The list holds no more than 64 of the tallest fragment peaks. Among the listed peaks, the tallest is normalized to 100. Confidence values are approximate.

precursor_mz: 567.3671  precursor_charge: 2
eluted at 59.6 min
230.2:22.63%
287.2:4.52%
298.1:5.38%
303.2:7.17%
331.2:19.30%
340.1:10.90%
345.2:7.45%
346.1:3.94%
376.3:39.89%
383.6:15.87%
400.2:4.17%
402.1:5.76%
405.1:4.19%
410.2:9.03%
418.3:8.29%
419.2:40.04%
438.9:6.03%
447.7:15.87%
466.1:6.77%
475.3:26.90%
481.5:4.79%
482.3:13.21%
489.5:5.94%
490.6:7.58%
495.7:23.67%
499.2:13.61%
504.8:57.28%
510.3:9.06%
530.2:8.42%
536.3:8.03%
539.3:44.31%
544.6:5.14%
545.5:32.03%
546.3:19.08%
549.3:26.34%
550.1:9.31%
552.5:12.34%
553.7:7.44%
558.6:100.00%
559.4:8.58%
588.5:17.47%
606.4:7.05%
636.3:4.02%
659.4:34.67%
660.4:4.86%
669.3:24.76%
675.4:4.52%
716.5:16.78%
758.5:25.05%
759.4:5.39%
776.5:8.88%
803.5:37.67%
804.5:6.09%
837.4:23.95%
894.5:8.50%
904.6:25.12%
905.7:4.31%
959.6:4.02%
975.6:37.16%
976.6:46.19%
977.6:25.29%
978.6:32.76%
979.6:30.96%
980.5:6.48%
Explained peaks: 376.3 is y1 +K(+229.16); 588.5 is y3 +LV; 716.5 is y5 +GA; 803.5 is y6 +S; 331.2 is b1 +(+229.16)-T; 418.3 is b2 +S; 758.5 is b6; 400.2 is b2-H2O; 303.2 is a1; 475.3 is b3 or y2; 659.4 is y4 or b5; 558.6 is precursor-H2O++; 759.4 is b6 M+1; 804.5 is y6 M+1
Putative peptide: (+229.16)-TSGALVK(+229.16) [very strong]
Modifications: a TMT 6/10/11-plex tag on the N-terminus and a TMT 6/10/11-plex tag on K7; Precursor error: -2.2 ppm; Intensity explained: 31%; Bond coverage: 4 of 6; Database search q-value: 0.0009; Protein: Protein PML (Pml, Q60953); Observed mass: 1132.720 Da; Order not shown by the fragments: G3-A4, L5-V6

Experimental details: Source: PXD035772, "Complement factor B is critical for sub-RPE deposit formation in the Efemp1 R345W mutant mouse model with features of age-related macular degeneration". Source organism: Mus musculus. Protein cleavage by trypsin. How were the spectra acquired? On Orbitrap Fusion Lumos, using CID. Expect fragment mass errors of up to 0.5 m/z.